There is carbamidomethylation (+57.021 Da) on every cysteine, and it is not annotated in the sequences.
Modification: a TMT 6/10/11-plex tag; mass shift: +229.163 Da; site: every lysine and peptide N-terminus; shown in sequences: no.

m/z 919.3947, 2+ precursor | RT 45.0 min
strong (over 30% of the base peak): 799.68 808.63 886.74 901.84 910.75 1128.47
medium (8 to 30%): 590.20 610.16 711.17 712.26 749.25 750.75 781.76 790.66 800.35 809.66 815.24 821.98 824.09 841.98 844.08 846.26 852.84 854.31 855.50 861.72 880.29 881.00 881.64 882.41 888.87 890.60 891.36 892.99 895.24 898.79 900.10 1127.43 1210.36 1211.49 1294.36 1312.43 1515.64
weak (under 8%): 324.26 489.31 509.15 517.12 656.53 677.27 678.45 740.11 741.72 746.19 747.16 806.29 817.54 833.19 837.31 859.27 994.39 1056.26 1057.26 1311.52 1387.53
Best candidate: AGMTSS(+79.97)PDATTGQTFG (confidence 0.85); alternatively AGMTS(+79.97)SPDATTGQTFG (confidence 0.05)
Positional isomers that this scan does not fully resolve.
Elemental formula: C70[13C]4H118N18[15N]O31PS
Precursor mass error: -3.0 ppm
Explained intensity: 19%
Bonds covered: 9 of 15
Source protein: Zinc finger protein 148 (ZNF148, Q9UQR1)
Location: 779-794
Observed mass: 1836.775 Da
Fragment assignments, taking the likeliest candidate: y3 (324.26); y5 (509.15); y6 (610.16); y7 (711.17); y10 (994.39); b3 (489.31); b4 (590.20); b5 (677.27); b6 (844.08); b8 (1056.26); b9 (1127.43); y9-NH3 (880.29); b6-H3PO4 (746.19); b10-H2O (1210.36); b11-H2O (1311.52); parent-H2O²⁺ (910.75)

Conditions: The sample material stems from Homo sapiens. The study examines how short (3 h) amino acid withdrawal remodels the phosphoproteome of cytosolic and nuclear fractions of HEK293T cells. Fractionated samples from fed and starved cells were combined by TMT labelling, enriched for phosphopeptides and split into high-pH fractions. Sample conditions: strain: HEK293T; material: cells; extract: phosphopeptide enrichment (Fe-NTA); fraction: 3. Digestion: trypsin. Fragment spectra were generated by CID and measured on Orbitrap Fusion Lumos. MS2 resolution: low (0.5 m/z tolerance).